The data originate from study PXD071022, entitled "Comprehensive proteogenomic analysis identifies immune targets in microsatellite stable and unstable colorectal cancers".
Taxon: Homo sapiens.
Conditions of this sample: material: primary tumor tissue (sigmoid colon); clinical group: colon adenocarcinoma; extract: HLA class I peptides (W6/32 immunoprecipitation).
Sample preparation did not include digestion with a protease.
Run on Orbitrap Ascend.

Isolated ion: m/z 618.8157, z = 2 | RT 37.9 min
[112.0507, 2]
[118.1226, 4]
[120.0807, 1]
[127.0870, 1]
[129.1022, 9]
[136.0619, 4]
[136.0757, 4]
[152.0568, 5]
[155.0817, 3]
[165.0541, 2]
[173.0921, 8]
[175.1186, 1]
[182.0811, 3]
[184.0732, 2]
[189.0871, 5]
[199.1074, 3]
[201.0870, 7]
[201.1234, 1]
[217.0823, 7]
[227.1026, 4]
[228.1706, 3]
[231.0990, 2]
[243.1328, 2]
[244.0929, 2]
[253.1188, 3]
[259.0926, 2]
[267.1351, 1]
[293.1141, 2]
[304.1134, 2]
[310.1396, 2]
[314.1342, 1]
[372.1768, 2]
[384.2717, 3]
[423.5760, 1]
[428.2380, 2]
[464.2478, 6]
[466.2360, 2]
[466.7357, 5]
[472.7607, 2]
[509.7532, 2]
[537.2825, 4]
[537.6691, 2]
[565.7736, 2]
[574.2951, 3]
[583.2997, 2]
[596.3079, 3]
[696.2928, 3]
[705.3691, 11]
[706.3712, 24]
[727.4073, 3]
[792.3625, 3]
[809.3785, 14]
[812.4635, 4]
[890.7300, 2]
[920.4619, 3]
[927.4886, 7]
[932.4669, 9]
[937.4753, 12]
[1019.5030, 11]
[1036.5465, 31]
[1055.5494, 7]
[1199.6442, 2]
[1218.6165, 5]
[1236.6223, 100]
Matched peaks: y1 +Y = 182.0811 | y2 +Q = 310.1396 | y5 +RDD = 696.2928 | y6 +L = 809.3785 | y7 +K = 937.4753 | y8 +V = 1036.5465 | y9^2 +E = 583.2997 | b2 +AE = 201.0870 | b7 = 812.4635 | b8 +D = 927.4886 | b8^2 = 464.2478 | b9 +Q = 1055.5494 | y2-NH3 = 293.1141 | y9-H2O^2 = 574.2951 | a2 = 173.0921 | precursor = 1236.6223 | imm. Y = 136.0757
Top candidate: AEVKLRDDQY
Confidence in the match: 0.99
Molecular formula: C53H85N15O19 | Calculated monoisotopic mass: 1235.6146 Da | Protein: NudC domain-containing protein 1 (NUDCD1, Q96RS6) | Residues: 42-51 | Species: Homo sapiens | Stretches of unproven order: R6-D7